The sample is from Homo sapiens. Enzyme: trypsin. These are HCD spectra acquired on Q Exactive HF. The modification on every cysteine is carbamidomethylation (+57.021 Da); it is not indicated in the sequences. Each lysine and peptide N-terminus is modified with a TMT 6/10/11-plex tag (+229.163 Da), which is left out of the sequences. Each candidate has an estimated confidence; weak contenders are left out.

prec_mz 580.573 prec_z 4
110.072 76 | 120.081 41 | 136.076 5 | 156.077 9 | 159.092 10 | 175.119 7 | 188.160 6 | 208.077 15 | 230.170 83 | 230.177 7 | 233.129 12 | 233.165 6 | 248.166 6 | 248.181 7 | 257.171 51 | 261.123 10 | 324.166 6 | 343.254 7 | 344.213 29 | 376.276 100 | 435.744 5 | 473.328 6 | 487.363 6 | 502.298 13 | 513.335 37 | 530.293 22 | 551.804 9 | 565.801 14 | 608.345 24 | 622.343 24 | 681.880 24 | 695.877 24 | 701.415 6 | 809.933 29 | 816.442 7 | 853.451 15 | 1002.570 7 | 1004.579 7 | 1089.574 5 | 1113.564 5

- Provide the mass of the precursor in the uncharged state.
  The calculation (m/z − 1.00728) × 4 returns 2318.263 Da.

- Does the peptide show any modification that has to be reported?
  The answer is no.

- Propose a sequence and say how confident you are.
  NWPSRPYLFLDSTHK
Conf.: 0.99

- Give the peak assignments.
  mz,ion
110.07,H immonium
120.08,F immonium
136.08,Y immonium
159.09,W immonium
230.17,tag ion
233.13,PY-CO internal
257.17,y2 2+
261.12,PY internal
344.21,b1
376.28,y1
435.74,b5 2+
502.30,a2
513.34,y2
530.29,b2
565.80,b7 2+
622.34,b8 2+
695.88,b9 2+
701.42,y4
809.93,b11 2+
816.44,y5
853.45,b12 2+
1113.56,b7-NH3

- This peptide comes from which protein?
  Unconventional myosin-Ib (MYO1B, O43795), residues 898 to 912.

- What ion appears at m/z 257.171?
  The m/z 257.171 peak is y2 2+, meaning the last 2 residues (HK), charge 2+.

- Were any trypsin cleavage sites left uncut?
  Count: 0.

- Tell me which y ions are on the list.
  y1, y2, y4 and y5.